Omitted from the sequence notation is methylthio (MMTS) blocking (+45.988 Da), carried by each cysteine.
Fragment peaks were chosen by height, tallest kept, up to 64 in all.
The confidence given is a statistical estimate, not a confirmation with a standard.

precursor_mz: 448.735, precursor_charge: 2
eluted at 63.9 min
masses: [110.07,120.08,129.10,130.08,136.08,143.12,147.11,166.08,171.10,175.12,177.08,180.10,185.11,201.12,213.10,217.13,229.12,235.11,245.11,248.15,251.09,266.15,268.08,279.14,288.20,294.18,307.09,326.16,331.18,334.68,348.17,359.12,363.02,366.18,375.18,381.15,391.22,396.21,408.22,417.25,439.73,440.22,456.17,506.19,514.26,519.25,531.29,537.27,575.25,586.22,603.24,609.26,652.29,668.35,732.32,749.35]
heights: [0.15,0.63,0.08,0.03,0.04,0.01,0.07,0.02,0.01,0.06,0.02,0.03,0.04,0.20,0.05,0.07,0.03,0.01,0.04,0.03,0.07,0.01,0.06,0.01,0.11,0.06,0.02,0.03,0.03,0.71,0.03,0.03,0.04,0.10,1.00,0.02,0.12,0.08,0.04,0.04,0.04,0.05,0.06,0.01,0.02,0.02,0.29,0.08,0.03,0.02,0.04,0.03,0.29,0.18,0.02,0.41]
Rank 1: DLHNELR
P(correct): 0.99
Explained intensity: 36%; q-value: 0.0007
Fragment annotation: 175.12 (y(1)), 417.25 (y(3)), 531.29 (y(4)), 266.15 (y(4)(2+)), 668.35 (y(5)), 334.68 (y(5)(2+)), 391.22 (y(6)(2+)), 229.12 (b(2)), 366.18 (b(3)), 609.26 (b(5)), 514.26 (y(4)-NH3), 326.16 (y(5)-NH3(2+)), 348.17 (b(3)-H2O), 201.12 (a(2)), 439.73 (p-H2O(2+)), 440.22 (p-NH3(2+)), 381.15 (int(HNE)), 110.07 (Imm-H)

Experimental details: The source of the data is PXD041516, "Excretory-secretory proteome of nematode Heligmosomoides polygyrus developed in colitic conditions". Derived from Heligmosomoides polygyrus bakeri. Experimental condition: material: excretory-secretory products; time: L4 stage (6 days post infection). Protease: trypsin. The mass spectrometer was LTQ Orbitrap Elite.